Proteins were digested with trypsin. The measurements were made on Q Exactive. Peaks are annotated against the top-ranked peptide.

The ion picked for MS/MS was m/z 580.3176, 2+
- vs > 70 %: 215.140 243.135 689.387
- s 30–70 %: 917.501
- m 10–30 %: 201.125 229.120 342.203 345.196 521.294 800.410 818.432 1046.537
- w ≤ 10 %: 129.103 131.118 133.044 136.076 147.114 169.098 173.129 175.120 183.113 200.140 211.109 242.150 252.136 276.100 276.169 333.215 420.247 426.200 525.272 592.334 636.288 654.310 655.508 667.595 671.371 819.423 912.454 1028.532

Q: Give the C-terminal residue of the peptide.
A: It is lysine (K).

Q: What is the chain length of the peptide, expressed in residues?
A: Length: 11 residues.

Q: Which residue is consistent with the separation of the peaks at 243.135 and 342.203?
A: A gap of 99.068 fits valine (V), residue mass 99.068.

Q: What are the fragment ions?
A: y1-H2O (129.103), y1 (147.114), internal PA (169.098), internal EV-CO (201.125), internal EV-H2O (211.109), a2 (215.140), internal EV (229.120), b2 (243.135), y3 (333.215), b3 (342.203), y7++ (345.196), y4 (420.247), y5 (521.294), y6 (592.334), y7-H2O (671.371), y7 (689.387), y8-H2O (800.410), y8 (818.432), y9 (917.501), y10-H2O (1028.532), y10 (1046.537)

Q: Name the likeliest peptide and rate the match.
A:
- IEVEPATSSVK [0.99]

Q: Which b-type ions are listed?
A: b2 and b3.